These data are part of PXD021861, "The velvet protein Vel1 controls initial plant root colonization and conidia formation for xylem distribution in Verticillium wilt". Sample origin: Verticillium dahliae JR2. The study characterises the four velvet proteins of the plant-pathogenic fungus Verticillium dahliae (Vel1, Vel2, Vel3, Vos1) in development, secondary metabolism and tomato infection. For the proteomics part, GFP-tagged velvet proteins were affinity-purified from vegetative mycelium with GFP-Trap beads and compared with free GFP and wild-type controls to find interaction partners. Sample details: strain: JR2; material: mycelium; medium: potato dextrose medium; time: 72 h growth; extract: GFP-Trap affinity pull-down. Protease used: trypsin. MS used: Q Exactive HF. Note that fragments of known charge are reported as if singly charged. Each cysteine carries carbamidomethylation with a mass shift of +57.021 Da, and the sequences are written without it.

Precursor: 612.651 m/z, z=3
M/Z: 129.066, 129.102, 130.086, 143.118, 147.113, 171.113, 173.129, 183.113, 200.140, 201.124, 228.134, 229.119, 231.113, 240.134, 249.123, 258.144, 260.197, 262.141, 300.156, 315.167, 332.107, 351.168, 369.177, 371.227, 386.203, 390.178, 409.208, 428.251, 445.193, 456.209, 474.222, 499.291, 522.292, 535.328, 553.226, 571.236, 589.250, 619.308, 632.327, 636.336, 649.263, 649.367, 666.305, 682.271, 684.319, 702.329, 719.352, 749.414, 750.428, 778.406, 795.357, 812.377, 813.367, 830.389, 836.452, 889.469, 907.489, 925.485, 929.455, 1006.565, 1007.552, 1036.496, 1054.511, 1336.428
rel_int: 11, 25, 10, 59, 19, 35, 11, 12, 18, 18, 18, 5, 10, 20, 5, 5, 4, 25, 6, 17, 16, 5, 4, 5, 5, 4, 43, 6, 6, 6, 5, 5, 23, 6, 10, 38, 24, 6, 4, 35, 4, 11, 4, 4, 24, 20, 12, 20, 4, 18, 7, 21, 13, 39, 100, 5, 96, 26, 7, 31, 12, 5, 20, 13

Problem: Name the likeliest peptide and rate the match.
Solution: EKTDDLQVASLNLFDK
ID confidence: 99%

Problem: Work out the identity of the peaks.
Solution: y(1)-H2O = 129.102 | y(1)-NH3 = 130.086 | int VA-CO = 143.118 | y(1) = 147.113 | int VA = 171.113 | int SL-CO = 173.129 | int SL-H2O = 183.113 | int QV-CO = 200.140 | int SL = 201.124 | int QV = 228.134 | int DL = 229.119 | b(2)-H2O = 240.134 | b(2) = 258.144 | y(2) = 262.141 | int SLN = 315.167 | int TDD = 332.107 | int VASL = 371.227 | int QVAS = 386.203 | y(3) = 409.208 | int SLNL = 428.251 | int TDDL = 445.193 | b(4)-H2O = 456.209 | b(4) = 474.222 | y(4) = 522.292 | b(5)-H2O = 571.236 | b(5) = 589.250 | y(5)-NH3 = 619.308 | y(5) = 636.336 | b(6)-H2O = 684.319 | b(6) = 702.329 | y(6) = 749.414 | b(7)-H2O = 812.377 | b(7)-NH3 = 813.367 | b(7) = 830.389 | y(7) = 836.452 | y(8)-H2O = 889.469 | y(8) = 907.489 | b(8) = 929.455 | y(9) = 1006.565

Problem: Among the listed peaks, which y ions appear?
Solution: y1, y2, y3, y4, y5, y6, y7, y8 and y9.

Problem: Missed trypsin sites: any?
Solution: Missed after K2; count 1.

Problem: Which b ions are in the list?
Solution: b2, b4, b5, b6, b7 and b8.